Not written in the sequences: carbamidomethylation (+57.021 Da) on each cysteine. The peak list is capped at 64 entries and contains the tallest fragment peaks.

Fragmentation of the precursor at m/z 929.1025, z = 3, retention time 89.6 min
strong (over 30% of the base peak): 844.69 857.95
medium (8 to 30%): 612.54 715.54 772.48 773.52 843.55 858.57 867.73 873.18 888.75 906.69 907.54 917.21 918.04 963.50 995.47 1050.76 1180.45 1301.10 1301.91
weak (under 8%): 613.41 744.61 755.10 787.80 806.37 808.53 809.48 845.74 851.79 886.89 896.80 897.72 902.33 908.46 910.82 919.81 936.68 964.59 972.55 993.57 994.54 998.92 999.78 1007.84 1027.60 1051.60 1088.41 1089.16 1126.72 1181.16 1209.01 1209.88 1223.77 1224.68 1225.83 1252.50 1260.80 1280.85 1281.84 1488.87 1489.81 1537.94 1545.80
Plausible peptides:
1. QGPSGPSGERGPP[+15.9949]GPMGPP[+15.9949]GLAGPP[+15.9949]GESGR - 60%
2. another sequence or form - 40%
Precursor neutral mass: 2784.286 Da
Fragment matches: y13 2+ 612.54 | y7 715.54 | y8 772.48 | y8 M+1 773.52 | y9 843.55 | y28 3+ 867.73 | y19 2+ 888.75 | b20-H2O 2+ 906.69 | y20 2+ 917.21 | b11-NH3 993.57 | y21 2+ or y11-H2O 995.47 | b22 2+ 1007.84 | y22-H2O 2+ 1050.76 | y23 2+ 1088.41 | y12 1126.72 | y25 2+ 1180.45 | y13 1223.77 | y13 M+1 1224.68 | y27 2+ 1252.50 | y14 1280.85 | y14 M+1 1281.84 | y28 2+ 1301.10

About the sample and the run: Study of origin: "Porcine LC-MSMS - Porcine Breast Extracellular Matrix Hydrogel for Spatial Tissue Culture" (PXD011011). The biological material was derived from Sus scrofa domesticus. Recorded for this sample: material: decellularized breast fatty tissue extracellular matrix. Digestion protease: trypsin. The instrument used was LTQ Orbitrap Elite. Fragments were measured at unit resolution, so match them within 0.5 m/z.